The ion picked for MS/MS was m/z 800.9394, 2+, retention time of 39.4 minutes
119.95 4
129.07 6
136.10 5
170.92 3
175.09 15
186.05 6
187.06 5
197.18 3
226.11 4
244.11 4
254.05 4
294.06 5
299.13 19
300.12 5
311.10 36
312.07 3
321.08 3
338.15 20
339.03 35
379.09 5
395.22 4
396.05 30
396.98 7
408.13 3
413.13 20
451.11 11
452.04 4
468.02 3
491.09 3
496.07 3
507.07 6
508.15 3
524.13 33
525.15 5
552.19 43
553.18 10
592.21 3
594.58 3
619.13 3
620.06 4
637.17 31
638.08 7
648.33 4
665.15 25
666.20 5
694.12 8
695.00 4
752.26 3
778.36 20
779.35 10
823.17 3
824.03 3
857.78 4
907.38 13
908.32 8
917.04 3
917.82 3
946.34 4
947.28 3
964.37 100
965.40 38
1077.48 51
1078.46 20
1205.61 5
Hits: {"(-17.03)-QNIGQLGELITLYR": "99%"}
Modified residues: cyclisation to pyroglutamate on the N-terminus; Monoisotopic mass: 1599.8621 Da; Mass error: +1.4 ppm; Cleavages seen: 11 of 13; Neutral mass: 1599.864 Da; Residues whose order the peaks leave open: Q1-I3
Peak assignments:
964.37  y8
1077.48  y9
552.19  y4
965.40  y8 isotope
311.10  a3
339.03  b3
524.13  b5
637.17  b6
396.05  b4
665.15  y5
1078.46  y9 isotope
338.15  y2
778.36  y6
175.09  y1
907.38  y7
451.11  y3
779.35  y6 isotope
553.18  y4 isotope
694.12  b7
908.32  y7 isotope
638.08  b6 isotope
396.98  b4 isotope
507.07  b5-NH3
379.09  b4-NH3
1205.61  y10
525.15  b5 isotope
695.00  b7 isotope
452.04  y3 isotope
648.33  y5-NH3
946.34  y8-H2O
496.07  a5
823.17  b8
619.13  b6-H2O

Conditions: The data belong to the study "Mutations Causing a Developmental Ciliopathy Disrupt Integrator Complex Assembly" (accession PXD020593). Species in the dataset: Drosophila melanogaster and Homo sapiens. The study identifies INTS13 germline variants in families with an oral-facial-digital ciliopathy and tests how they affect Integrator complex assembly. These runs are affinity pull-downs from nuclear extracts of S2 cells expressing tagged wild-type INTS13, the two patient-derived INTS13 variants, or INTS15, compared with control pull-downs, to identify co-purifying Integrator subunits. Sample details: strain: S2. Proteins were digested with trypsin. Run on Orbitrap Fusion. Fragments were measured at unit resolution, so match them within 0.5 m/z.